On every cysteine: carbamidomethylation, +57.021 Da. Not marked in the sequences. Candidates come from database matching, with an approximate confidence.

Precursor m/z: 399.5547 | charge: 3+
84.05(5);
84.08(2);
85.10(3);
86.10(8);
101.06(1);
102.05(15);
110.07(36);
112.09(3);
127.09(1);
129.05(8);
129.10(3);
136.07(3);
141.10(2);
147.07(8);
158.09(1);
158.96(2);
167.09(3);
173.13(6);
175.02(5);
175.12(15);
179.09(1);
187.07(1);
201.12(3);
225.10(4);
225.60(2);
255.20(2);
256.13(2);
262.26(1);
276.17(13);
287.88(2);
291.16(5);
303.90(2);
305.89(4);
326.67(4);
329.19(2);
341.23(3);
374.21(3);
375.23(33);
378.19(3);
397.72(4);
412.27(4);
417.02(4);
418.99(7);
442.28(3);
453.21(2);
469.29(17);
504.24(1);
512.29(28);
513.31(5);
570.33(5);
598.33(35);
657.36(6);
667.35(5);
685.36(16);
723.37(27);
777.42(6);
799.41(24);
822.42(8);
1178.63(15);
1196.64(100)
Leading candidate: RLAAGESHVTR (50%); or RIAAGESHVTR (50%)
Leucine and isoleucine cannot be told apart here.
Ion assignments, taking the likeliest candidate: 84.05 is immonium E-H2O, 86.10 is immonium L/I, 102.05 is immonium E, 110.07 is immonium H, 112.09 is immonium R-NH3, 127.09 is b2-NH3++, 158.09 is y1-NH3, 173.13 is internal VT-CO, 175.12 is y1, 187.07 is internal GE, 201.12 is internal VT, 225.10 is internal SH, 276.17 is y2, 341.23 is b3, 375.23 is y3, 412.27 is b4, 453.21 is internal ESHV, 469.29 is b5, 512.29 is y4, 570.33 is a6, 598.33 is b6, 657.36 is a7, 667.35 is b7-H2O, 685.36 is b7, 822.42 is b8, 1196.64 is precursor

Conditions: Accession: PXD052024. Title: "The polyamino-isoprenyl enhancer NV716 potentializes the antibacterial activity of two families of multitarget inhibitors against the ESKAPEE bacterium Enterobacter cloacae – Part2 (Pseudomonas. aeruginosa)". Sample organism: Pseudomonas aeruginosa BWHPSA046. Sample details: strain: PAO1; material: total cell lysate; extract: streptavidin enrichment of desthiobiotin-clicked proteins. The protease used was trypsin. Data acquired on Q Exactive Plus. Fragments with a clear isotope pattern were recalculated as singly charged ions.